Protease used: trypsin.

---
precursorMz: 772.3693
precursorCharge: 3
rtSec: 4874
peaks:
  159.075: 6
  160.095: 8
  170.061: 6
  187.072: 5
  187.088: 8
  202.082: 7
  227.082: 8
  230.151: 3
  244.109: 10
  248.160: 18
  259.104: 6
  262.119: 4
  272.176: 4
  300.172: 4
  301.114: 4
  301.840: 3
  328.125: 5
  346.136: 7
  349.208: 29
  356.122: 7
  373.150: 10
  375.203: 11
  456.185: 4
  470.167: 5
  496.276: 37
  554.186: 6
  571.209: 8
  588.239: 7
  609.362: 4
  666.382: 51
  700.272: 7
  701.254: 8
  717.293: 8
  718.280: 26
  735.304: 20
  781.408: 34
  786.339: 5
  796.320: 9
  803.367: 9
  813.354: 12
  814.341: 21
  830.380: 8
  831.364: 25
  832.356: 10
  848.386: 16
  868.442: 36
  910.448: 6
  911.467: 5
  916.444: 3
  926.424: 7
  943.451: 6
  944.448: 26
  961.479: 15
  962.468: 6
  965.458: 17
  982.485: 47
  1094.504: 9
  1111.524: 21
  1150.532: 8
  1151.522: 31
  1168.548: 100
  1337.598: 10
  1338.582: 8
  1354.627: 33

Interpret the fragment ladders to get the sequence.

Precursor m/z 772.3693, charge 3+, neutral mass 2314.086 Da.

The y-ion series, read from the C-terminus, with a start of 19.018 (water plus a proton):
y2 248.160: +229.142 = maybe K + T; order not shown
y3 349.208: +101.048 = T
y4 496.276: +147.068 = F
y5 609.362: +113.086 = L/I
y6 666.382: +57.020 = G
y7 781.408: +115.026 = D
y8 868.442: +87.034 = S
y9 982.485: +114.043 = N
y10 1111.524: +129.039 = E
y11 1168.548: +57.024 = G
y12 1354.627: +186.079 = W
From the end of the y ladder to the whole peptide (MH+): 960.47 = an unassigned stretch

b series, N-terminal residue first, counted from a proton (1.007):
b ion 259.104: +258.097 = maybe E + E
b ion 346.136: +87.032 = S
b ion 588.239: +242.103 = maybe N + Q; order not shown
b ion 735.304: +147.065 = F
b ion 848.386: +113.082 = L/I
b ion 961.479: +113.093 = L/I

Partial sequence: [258.097 Da]S[242.103 Da]FLLWGENSDGLFT[229.142 Da]. Any L could be I.

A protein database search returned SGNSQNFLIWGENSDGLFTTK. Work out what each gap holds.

258.097: SGN, 258.096 by calculation
242.103: QN, 242.102 by calculation
229.142: TK, 229.143 by calculation
Whole peptide: calculated 2314.087 Da, measured 2314.086.

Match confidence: very high
Marked peaks: 159.075 is int(GE-CO) | 187.072 is int(GE) | 202.082 is int(NS) | 230.151 is y2-H2O | 244.109 is int(WG) | 248.160 is y2 | 259.104 is b3 | 262.119 is int(NF) | 272.176 is int(IW-CO) | 300.172 is int(IW) | 301.114 is int(GEN) | 328.125 is b4-H2O | 346.136 is b4 | 349.208 is y3 | 373.150 is int(WGE) | 375.203 is int(NFL) | 456.185 is b5-H2O | 496.276 is y4 | 571.209 is b6-NH3 | 588.239 is b6 | 609.362 is y5 | 666.382 is y6 | 717.293 is b7-H2O | 718.280 is b7-NH3 | 735.304 is b7 | 781.408 is y7 | 830.380 is b8-H2O | 831.364 is b8-NH3 | 848.386 is b8 | 868.442 is y8 | 944.448 is b9-NH3 | 961.479 is b9 | 965.458 is y9-NH3 | 982.485 is y9 | 1094.504 is y10-NH3 | 1111.524 is y10 | 1150.532 is y11-H2O | 1151.522 is y11-NH3 | 1168.548 is y11 | 1337.598 is y12-NH3 | 1354.627 is y12